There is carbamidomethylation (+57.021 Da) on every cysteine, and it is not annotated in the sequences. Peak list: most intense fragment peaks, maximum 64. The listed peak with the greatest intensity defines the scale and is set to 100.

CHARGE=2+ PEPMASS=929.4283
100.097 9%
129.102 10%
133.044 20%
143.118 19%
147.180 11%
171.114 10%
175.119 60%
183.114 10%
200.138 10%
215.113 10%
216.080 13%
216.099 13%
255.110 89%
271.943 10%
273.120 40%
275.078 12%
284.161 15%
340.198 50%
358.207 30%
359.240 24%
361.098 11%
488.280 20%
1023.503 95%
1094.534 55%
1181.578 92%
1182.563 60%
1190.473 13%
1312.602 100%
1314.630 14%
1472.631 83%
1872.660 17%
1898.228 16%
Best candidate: GGTGICMSAGTFTEEALR (99%)
Theoretical neutral mass: 1856.8397 Da
Mass error: +1.3 ppm
Intensity explained: 69%
Backbone bonds with an ion: 10 of 17
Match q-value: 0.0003
Order not fixed by the main ion series: G1-T3, G10-E14, A16-L17
Fragment ions:
175.119 → y_1
359.240 → y_3
488.280 → y_4
1023.503 → y_9
1094.534 → y_10
1181.578 → y_11
1312.602 → y_12
1472.631 → y_13
216.099 → b_3
273.120 → b_4
255.110 → b_4-H2O
143.118 → int(GI-CO)
171.114 → int(GI)
133.044 → imm C(cam)

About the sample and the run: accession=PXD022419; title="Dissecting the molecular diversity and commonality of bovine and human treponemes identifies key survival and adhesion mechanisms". Recorded for this sample: organism: Treponema pedis; material: cell pellet. Proteolysis: trypsin. Instrument = Q Exactive.